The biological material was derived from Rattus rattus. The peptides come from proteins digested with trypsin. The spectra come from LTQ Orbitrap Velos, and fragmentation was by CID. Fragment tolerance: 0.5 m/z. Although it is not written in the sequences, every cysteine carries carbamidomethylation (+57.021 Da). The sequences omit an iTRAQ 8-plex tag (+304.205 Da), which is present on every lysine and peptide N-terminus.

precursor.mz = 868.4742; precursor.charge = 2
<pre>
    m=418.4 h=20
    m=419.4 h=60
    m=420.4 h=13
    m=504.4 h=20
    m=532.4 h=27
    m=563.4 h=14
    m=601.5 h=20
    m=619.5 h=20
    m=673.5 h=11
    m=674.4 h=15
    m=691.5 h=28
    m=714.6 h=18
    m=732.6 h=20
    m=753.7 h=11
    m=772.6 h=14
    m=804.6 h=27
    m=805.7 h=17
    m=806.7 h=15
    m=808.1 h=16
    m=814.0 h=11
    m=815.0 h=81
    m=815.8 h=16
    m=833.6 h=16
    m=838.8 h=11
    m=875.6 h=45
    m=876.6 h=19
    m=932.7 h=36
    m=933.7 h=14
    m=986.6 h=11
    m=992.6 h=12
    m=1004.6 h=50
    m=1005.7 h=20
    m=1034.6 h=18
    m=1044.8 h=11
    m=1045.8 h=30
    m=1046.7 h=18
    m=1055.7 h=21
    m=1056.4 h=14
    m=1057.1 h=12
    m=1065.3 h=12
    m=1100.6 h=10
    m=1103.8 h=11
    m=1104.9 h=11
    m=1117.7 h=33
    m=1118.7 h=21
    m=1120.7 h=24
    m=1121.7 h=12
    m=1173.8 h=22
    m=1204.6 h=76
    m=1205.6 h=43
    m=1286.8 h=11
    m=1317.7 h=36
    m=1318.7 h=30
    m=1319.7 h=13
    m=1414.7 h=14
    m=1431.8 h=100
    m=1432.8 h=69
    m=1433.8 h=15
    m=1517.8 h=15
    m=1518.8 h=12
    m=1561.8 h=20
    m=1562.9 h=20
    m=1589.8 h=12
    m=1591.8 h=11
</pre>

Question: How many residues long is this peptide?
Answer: The peptide is 12 residues long.

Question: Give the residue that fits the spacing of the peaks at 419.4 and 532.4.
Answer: The separation is 113.0, consistent with leucine or isoleucine (L/I) at residue mass 113.1.

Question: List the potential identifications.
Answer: NLSLEAIQLCDR - 0.90

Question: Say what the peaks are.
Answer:
419.4 b1
420.4 b1 iso1
504.4 a2
532.4 b2
563.4 y4
601.5 b3-H2O
619.5 b3
674.4 y5-NH3
691.5 y5
714.6 b4-H2O
732.6 b4
804.6 y6
805.7 y6 iso1
833.6 a5
875.6 y7
876.6 y7 iso1
932.7 b6
933.7 b6 iso1
986.6 y8-H2O
1004.6 y8
1005.7 y8 iso1
1045.8 b7
1046.7 b7 iso1
1117.7 y9
1118.7 y9 iso1
1173.8 b8
1204.6 y10
1205.6 y10 iso1
1286.8 b9
1317.7 y11
1318.7 y11 iso1
1561.8 b11
1562.9 b11 iso1

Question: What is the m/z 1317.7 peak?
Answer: m/z 1317.7 = y11; the last 11 residues (LSLEAIQLCDR), charge 1+.

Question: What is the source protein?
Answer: Phytanoyl-CoA hydroxylase-interacting protein-like (Phyhipl, Q6AYN4, Rattus norvegicus), residues 22 to 33.